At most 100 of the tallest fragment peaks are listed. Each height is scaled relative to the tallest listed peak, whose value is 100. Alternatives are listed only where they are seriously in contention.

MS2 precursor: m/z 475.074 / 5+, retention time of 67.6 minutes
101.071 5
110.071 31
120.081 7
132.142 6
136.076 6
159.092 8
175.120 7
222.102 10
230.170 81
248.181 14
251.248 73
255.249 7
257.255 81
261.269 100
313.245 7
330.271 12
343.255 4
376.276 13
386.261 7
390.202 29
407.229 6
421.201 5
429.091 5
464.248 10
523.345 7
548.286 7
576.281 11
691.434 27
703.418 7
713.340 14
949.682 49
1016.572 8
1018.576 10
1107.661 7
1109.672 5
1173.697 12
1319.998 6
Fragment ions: y_1 +K(+229.16) = 376.276; y_2 +F = 523.345; y_4 +PA = 691.434; y_8 = 1173.697; b_1 +(+229.16)-C(+57.02) = 390.202; b_2 +W = 576.281; b_3 +H = 713.340; b_4²⁺ +Q = 421.201; a_2 = 548.286; Q immonium = 101.071; H immonium = 110.071; F immonium = 120.081; W immonium = 159.092; whole tag = 230.170
Call: (+229.16)-C(+57.02)WHQK(+229.16)PTQRPAFK(+229.16)
Probability: 0.99
Other possibilities: none found
Chemical formula: C100[13C]12H174N27[15N]3O24S
Calculated mass: 2370.3352 Da
Share of listed intensity explained: 36%
Bond coverage: 8 of 12
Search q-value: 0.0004
Protein: Receptor-interacting serine/threonine-protein kinase 1 (MGAL_10B040088, A0A8B6D6Q9)
Location: 264-276
Neutral mass: 2370.334 Da
Order not shown by the fragments: P6-R9, P10-A11

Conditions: Species of origin: Mytilus galloprovincialis. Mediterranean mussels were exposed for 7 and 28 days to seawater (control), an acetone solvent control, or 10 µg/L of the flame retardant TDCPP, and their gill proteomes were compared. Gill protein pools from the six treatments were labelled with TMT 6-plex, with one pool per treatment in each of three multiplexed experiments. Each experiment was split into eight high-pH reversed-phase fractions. Conditions of this sample: run type: fraction series; material: gills; mixed conditions: control, solvent control (acetone) and TDCPP 10 µg/L at 7 and 28 days; extract: high pH reversed-phase peptide fraction; fraction: fraction 8. Digestion enzyme: trypsin. Instrument = LTQ Orbitrap Elite.